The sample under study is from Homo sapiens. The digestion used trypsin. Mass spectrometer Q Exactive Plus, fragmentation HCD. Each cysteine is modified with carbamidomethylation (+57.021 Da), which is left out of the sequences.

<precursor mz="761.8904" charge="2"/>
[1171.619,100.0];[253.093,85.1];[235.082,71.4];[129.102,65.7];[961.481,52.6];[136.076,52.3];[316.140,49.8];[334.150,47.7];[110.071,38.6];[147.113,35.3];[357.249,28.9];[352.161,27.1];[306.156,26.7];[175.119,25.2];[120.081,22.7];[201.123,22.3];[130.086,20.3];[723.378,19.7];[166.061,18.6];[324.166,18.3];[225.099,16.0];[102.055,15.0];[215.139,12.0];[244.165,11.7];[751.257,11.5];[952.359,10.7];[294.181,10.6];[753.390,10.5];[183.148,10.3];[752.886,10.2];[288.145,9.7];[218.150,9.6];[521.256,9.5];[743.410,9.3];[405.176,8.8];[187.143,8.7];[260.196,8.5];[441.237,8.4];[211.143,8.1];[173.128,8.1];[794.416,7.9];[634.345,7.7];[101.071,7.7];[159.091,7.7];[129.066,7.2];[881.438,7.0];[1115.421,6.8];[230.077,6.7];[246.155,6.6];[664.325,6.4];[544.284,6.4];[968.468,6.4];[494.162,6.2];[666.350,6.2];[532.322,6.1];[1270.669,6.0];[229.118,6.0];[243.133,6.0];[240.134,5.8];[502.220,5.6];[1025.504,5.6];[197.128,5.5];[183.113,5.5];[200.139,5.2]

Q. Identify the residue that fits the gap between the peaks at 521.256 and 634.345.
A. Taking the difference yields 113.089, in agreement with leucine or isoleucine (L/I), residue mass 113.084.

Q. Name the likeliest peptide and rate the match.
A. (fo)-HSVPLPTELSSEAK
Confidence in the match: high

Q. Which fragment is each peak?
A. y1 = 147.11 | y2 = 218.15 | y5 = 521.26 | y6 = 634.35 | y9 = 961.48 | y11 = 1171.62 | b1 = 166.06 | b2 = 253.09 | b3 = 352.16 | y1-H2O = 129.10 | y1-NH3 = 130.09 | y2-H2O = 200.14 | y2-NH3 = 201.12 | b2-H2O = 235.08 | b3-H2O = 334.15 | b5-H2O = 544.28 | a2 = 225.10 | a3 = 324.17 | precursor-H2O++ = 752.89 | PL-CO internal = 183.15 | VP internal = 197.13 | PL internal = 211.14 | EL-CO internal = 215.14 | EL internal = 243.13 | immonium E = 102.06 | immonium H = 110.07 | precursor-H2O++ M+1 = 753.39

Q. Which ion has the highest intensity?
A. The signal at m/z 1171.619 corresponds to y11, namely the last 11 residues (PLPTELSSEAK), charge 1+.

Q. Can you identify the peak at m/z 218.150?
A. You are looking at y2 at m/z 218.150, which corresponds to the last 2 residues (AK), charge 1+.

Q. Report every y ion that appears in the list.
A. y1, y2, y5, y6, y9 and y11.